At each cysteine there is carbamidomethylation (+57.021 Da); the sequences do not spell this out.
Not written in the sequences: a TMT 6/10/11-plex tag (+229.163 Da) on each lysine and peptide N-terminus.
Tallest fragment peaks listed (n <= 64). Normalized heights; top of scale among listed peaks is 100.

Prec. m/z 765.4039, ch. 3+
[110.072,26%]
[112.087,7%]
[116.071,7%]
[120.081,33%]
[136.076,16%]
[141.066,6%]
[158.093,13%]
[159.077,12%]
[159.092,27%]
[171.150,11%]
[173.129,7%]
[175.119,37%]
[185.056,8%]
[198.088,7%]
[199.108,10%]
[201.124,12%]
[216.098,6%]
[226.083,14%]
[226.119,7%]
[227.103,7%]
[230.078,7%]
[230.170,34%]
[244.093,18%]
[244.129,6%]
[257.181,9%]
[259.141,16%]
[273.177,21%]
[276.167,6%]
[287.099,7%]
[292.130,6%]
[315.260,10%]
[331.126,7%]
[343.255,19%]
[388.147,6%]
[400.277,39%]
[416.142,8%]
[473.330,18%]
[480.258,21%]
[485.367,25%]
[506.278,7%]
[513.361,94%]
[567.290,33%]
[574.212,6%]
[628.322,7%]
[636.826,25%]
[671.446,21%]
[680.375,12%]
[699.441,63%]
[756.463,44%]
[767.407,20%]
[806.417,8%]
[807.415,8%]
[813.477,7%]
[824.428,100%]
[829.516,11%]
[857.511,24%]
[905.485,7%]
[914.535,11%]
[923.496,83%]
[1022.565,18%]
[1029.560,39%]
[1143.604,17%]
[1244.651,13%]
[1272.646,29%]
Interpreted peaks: imm. R-NH3 = 112.087; imm. F = 120.081; internal-GT-H2O = 141.066; y1-NH3 = 158.093; internal-GT = 159.077; imm. W = 159.092; internal-SL-CO = 173.129; y1 = 175.119; internal-GTG-H2O = 198.088; internal-SL = 201.124; internal-GTG = 216.098; internal-NE-H2O = 226.083; internal-VGS-H2O = 226.119; internal-DN = 230.078; intact tag = 230.170; internal-NE = 244.093; internal-VGS = 244.129; y2-NH3 = 259.141; y2 = 276.167; internal-GDN = 287.099; internal-SGF = 292.130; a1 = 315.260; internal-GTGD = 331.126; b1 = 343.255; internal-TGDN = 388.147; b2 = 400.277; internal-GDNE = 416.142; y4 = 480.258; a3 = 485.367; b3 = 513.361; y5 = 567.290; a4 = 671.446; y6 = 680.375; b4 = 699.441; b5 = 756.463; y7 = 767.407; y8-H2O = 806.417; y8 = 824.428; a6 = 829.516; b6 = 857.511; y9-H2O = 905.485; b7 = 914.535; y9 = 923.496; y10 = 1022.565; b8 = 1029.560; b9 = 1143.604; a10 = 1244.651; b10 = 1272.646
Shortlist:
#1 LGLWGTGDNEVVGSLSGFTR (confidence 0.99)
PTMs: only the fixed ones
Calculated monoisotopic mass: 2293.1906 Da
Precursor mass error: -0.3 ppm
Bonds covered: 18 of 19
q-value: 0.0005

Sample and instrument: The sample is from Drosophila melanogaster. Sample conditions: extract: iPOND streptavidin pull-down of EdU-labelled nascent chromatin; multiplexed conditions: EdU pulse and thymidine chase replicates. Digestion was done with trypsin. Fragmentation: HCD.